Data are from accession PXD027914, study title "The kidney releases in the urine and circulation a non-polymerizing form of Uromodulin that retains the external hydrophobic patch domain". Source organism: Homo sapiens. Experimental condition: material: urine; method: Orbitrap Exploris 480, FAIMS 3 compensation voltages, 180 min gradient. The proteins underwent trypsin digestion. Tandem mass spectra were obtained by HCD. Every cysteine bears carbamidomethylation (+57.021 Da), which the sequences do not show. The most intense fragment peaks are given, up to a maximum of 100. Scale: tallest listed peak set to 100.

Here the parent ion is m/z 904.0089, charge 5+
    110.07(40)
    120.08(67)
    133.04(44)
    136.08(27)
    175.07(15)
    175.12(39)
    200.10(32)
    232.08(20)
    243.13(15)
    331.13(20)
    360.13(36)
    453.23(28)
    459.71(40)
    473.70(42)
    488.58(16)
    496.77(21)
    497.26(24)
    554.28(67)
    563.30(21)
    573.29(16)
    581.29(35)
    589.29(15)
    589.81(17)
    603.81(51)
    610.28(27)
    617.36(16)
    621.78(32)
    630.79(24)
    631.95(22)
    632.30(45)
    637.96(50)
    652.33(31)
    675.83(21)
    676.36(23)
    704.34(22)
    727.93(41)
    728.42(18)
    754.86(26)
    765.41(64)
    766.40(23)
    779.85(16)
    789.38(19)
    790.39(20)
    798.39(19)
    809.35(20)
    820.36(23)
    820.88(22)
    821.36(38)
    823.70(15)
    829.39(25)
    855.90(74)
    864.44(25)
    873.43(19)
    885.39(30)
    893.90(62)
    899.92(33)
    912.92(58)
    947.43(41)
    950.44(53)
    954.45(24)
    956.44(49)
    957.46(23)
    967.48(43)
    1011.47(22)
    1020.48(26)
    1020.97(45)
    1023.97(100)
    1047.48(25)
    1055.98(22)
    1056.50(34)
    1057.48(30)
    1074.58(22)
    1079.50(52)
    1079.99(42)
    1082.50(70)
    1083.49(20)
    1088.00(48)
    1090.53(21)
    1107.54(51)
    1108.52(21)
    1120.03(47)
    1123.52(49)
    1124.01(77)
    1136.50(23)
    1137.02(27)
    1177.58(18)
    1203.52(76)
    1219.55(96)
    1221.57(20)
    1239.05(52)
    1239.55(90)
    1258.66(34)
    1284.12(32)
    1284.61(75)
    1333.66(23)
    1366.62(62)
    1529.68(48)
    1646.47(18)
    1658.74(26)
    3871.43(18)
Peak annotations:
ion	m/z
y1+	175.12
y3+	453.23
y4+	581.29
y5+	652.33
y6+	765.41
y8+	967.48
y9+	1082.50
y10+	1219.55
y10++	610.28
y11+	1366.62
y12+	1529.68
y13++	829.39
y14++	893.90
y15++	950.44
y16++	1023.97
y17++	1088.00
y18++	1123.52
y19++	1203.52
y20++	1239.05
b4+	563.30
b7+	864.44
b8++	496.77
b9+	1107.54
b9++	554.28
b10++	603.81
b12++	675.83
b13++	704.34
b14++	754.86
b15++	798.39
b16++	855.90
b17++	912.92
b18++	956.44
b18+++	637.96
b19++	1020.48
b20++	1055.98
y13-H2O++	820.36
y13-NH3++	820.88
y14-NH3++	885.39
y17-NH3++	1079.50
b9-NH3+	1090.53
b12-NH3+	1333.66
b15-H2O++	789.38
b18-H2O++	947.43
b19-H2O++	1011.47
b20-NH3++	1047.48
internal QA	200.10
internal AC	232.08
internal LE	243.13
internal SQD	331.13
internal QAC	360.13
H immonium	110.07
F immonium	120.08
C(cam) immonium	133.04
Y immonium	136.08
y20++ M+1	1239.55
Best hit: KRYN[+0.9840]LTSQDVGSGTSN[+0.9840]NSQACAQFLEQYFHDSDLAQFMR - 90% or KRYN[+0.9840]LTSQDVGSGTSNN[+0.9840]SQACAQFLEQYFHDSDLAQFMR - 10%
Same sequence; the site is what is uncertain.
Calculated mass: 4515.0132 Da
Share of listed intensity explained: 64%
Bond coverage: 30 of 38
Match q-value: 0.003
Organism: Homo sapiens
Observed mass: 4515.008 Da
Residues the ladder does not order: K1-N4, L5-S7, G11-S12, S32-D33, F37-M38